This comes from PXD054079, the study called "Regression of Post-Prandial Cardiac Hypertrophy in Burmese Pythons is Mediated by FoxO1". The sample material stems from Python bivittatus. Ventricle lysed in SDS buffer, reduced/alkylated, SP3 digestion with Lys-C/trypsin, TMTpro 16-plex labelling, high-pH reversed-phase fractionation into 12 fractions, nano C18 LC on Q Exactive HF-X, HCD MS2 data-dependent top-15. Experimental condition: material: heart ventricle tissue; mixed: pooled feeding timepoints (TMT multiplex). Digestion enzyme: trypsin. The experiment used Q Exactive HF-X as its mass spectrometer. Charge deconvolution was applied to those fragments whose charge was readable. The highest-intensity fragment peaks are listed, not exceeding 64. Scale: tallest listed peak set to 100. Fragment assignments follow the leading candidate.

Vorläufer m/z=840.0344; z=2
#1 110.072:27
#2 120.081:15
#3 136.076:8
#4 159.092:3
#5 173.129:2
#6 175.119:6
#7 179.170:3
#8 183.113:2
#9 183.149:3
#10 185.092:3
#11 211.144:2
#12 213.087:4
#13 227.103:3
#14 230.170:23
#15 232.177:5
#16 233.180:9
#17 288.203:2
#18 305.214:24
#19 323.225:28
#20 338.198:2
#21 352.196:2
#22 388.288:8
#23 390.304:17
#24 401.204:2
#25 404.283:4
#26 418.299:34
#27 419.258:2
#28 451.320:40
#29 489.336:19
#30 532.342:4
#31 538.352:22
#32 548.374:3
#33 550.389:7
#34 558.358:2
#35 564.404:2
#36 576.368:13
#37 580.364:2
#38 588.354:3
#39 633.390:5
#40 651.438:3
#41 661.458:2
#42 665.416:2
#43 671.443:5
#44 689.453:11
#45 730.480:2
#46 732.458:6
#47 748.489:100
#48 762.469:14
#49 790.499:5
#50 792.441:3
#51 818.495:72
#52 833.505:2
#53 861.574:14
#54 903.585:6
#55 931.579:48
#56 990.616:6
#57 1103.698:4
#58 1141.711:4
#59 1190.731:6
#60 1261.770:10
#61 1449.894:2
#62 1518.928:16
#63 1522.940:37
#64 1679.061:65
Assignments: 451.32 y(1) +K[TMTpro], 538.35 y(2) +S, 651.44 y(3) +L, 748.49 y(4) +P, 861.57 y(5) +I, 990.62 y(6) +E, 1103.70 y(7) +L, 1190.73 y(8) +S, 1261.77 y(9) +A, 418.30 b(1) +[TMTpro]-I, 489.34 b(2) +A, 576.37 b(3) +S, 689.45 b(4) +L, 818.50 b(5) +E, 931.58 b(6) +I, 1141.71 b(8) +PL, 730.48 y(4)-H2O, 558.36 b(3)-H2O, 671.44 b(4)-H2O, 390.30 a(1), 548.37 a(3), 661.46 a(4), 790.50 a(5), 903.59 a(6), 1679.06 precursor, 183.15 IP-CO internal, 211.14 IP internal, 401.20 ASLE internal, 305.21 intact tag
What it could be: {"[TMTpro]-IASLEIPLSK[TMTpro]": 0.99}
Molecular formula: C65[13C]14H137N13[15N]4O21 | Monoisotopic mass: 1678.0526 Da | Precursor error: +1.0 ppm | Neutral mass: 1678.054 Da | Stretches of unproven order: none